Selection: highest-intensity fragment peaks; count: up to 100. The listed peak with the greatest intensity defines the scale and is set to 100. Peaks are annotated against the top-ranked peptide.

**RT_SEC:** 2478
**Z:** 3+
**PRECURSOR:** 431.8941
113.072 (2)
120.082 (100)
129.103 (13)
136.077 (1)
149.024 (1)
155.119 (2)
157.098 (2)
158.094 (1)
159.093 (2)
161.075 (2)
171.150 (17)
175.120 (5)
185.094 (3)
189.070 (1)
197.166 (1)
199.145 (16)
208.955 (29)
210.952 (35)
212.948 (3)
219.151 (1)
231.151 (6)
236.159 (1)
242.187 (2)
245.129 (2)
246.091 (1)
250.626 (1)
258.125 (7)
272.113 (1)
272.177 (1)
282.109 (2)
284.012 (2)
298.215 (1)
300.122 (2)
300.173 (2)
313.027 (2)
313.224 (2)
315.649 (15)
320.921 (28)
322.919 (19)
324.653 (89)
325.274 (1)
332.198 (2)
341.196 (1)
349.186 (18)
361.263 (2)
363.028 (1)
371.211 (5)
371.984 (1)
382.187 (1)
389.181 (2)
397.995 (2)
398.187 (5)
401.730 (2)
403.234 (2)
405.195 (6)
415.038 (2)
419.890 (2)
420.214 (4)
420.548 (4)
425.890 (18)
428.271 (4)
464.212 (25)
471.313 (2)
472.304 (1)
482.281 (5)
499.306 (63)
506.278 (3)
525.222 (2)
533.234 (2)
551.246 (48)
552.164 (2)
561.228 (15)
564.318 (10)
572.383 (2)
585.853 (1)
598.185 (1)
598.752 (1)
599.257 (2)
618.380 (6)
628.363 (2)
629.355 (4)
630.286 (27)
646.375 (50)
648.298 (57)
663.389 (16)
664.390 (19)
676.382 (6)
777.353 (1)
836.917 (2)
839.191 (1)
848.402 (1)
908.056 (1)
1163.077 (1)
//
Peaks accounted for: 120.082 imm F | 157.098 internal PS-CO | 158.094 y1-NH3 | 159.093 imm W | 175.120 y1 | 185.094 internal PS | 242.187 b2 | 245.129 y2-NH3 | 258.125 internal WA | 272.177 internal LW-CO | 282.109 internal PSD-H2O | 300.122 internal PSD | 300.173 internal LW | 315.649 y6-H2O²⁺ | 324.653 y6²⁺ | 349.186 y3 | 371.211 internal LWA | 389.181 y7-H2O²⁺ | 398.187 y7²⁺ | 405.195 internal WAF | 425.890 p-H2O³⁺ | 428.271 b3 | 464.212 y4 | 471.313 a4 | 482.281 b4-NH3 | 499.306 b4 | 533.234 y5-H2O | 551.246 y5 | 618.380 a5 | 628.363 b5-H2O | 629.355 b5-NH3 | 630.286 y6-H2O | 646.375 b5 | 648.298 y6 | 777.353 y7-H2O | 848.402 y8-H2O
Putative peptide: KLWAFPSDSSR 99%
Elemental formula: C59H88N16O17 | Theoretical neutral mass: 1292.6513 Da | Protein: HMG box transcription factor BBX (BBX, Q8WY36) | Residues the ladder does not order: K1-L2

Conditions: The analysed material came from Homo sapiens. Proteolysis: trypsin. Fragmentation was carried out by HCD.